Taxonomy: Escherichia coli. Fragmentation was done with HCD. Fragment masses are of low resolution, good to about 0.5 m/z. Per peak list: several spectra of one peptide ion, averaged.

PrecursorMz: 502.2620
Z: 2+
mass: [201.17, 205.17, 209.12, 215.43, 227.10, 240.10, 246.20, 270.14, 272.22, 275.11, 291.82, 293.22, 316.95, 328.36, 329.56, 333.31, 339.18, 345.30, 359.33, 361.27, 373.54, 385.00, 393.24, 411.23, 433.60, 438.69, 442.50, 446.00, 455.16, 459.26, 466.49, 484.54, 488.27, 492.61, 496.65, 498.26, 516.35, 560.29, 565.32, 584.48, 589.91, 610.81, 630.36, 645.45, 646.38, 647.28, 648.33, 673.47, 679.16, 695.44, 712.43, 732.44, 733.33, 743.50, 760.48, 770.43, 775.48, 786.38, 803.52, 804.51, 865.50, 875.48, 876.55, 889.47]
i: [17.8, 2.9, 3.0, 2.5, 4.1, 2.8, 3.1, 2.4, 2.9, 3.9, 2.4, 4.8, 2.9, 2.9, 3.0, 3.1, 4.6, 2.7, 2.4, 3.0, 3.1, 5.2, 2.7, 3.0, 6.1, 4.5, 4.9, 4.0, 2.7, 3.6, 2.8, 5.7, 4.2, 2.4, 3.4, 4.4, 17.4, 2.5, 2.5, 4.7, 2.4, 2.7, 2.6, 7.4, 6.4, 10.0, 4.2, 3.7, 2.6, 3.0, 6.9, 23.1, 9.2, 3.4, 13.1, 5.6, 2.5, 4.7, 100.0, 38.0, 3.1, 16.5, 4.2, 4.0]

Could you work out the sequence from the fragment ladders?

Precursor: m/z 502.2620; charge: 2+; neutral mass: 1002.509 Da.

y series, reading in from the C-terminus, initial value water plus a proton (19.018):
y2 246.20: +227.18 = possibly A + R, or K/Q + V, or L/I + N
y3 345.30: +99.10 = V
y4 459.26: +113.96 = N
y5 516.35: +57.09 = G
y6 645.45: +129.10 = E
y7 732.44: +86.99 = S
y8 803.52: +71.08 = A
From the final y ion to the whole peptide (MH+): 200.00 = possibly A + E, or C + P, or L/I + S, or T + V

For the b series, read from the N-terminus and start from a proton (1.007):
b2 201.17: +200.16 = possibly A + E, or C + P, or L/I + S, or T + V
b3 272.22: +71.05 = A
b4 359.33: +87.11 = S
b5 488.27: +128.94 = E

Putting the steps together: <gap 200.16>ASEGNV<gap 227.18>. This is not a full sequence.

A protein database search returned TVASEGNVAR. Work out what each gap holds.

The gap of 200.16 is TV, calculated 200.116.
The gap of 227.18 is AR, calculated 227.138.
Whole peptide: calculated 1002.509 Da, measured 1002.509.

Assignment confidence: near certain
Annotation: 201.17 b2, 246.20 y2, 272.22 b3, 345.30 y3, 359.33 b4, 459.26 y4, 488.27 b5, 516.35 y5, 645.45 y6, 732.44 y7, 733.33 y7 iso1, 803.52 y8, 804.51 y8 iso1